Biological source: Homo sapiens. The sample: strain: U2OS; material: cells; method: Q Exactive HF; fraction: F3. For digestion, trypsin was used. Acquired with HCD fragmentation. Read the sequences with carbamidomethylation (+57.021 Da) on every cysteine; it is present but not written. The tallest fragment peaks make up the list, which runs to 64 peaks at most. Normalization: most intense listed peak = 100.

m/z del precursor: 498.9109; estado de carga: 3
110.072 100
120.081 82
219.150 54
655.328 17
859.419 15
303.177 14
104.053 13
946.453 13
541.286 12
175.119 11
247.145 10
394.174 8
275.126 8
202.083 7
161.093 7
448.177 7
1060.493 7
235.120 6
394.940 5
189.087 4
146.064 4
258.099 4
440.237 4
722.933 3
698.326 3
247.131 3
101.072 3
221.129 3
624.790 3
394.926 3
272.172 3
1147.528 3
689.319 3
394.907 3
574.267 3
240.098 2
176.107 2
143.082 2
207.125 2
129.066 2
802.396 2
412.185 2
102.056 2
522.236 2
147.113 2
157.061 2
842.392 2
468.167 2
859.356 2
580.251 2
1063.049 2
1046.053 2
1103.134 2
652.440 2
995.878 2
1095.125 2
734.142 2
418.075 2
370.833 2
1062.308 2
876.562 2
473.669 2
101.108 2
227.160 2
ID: VFTSNSGFNTHQR (prob. 99%)
Formula: C64H95N21O21 | Calculated monoisotopic mass: 1493.7011 Da | Precursor mass error: +6.5 ppm | Matched intensity: 75% | Organism: Homo sapiens | Order not fixed by the main ion series: none
Peak annotations:
- 101.072: Q immonium
- 110.072: H immonium
- 120.081: F immonium
- 161.093: int(TS-28)
- 175.119: y1
- 189.087: int(TS)
- 202.083: int(SN)
- 219.150: a2
- 247.145: b2
- 303.177: y2
- 440.237: y3
- 522.236: y9-17^2+
- 541.286: y4
- 574.267: y10^2+
- 624.790: y11^2+
- 655.328: y5
- 689.319: y12-18^2+
- 698.326: y12^2+
- 802.396: y6
- 842.392: y7-17
- 859.419: y7
- 946.453: y8
- 1060.493: y9
- 1147.528: y10